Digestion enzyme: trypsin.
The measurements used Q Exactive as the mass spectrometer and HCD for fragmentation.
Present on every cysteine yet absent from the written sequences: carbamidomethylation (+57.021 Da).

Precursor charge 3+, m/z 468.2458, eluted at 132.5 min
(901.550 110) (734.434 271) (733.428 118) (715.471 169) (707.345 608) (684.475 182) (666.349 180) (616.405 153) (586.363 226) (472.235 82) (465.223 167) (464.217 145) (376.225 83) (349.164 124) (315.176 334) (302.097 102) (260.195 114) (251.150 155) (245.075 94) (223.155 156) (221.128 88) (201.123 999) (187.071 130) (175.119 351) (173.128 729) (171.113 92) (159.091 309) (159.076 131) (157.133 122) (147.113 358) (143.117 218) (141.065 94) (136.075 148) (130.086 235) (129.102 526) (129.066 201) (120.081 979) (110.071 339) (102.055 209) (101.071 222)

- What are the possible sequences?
  AGEDEWVDKILK
Match probability: 99%

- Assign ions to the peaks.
  m/z 147.113: y1
m/z 260.195: y2
m/z 616.405: y5
m/z 715.471: y6
m/z 901.550: y7
m/z 666.349: y11^2
m/z 129.066: b2
m/z 129.102: y1-H2O
m/z 130.086: y1-NH3
m/z 101.071: a2
m/z 302.097: int(GED)
m/z 102.055: E immonium
m/z 159.091: W immonium

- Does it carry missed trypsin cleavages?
  The enzyme failed to cut after K9, giving a count of 1.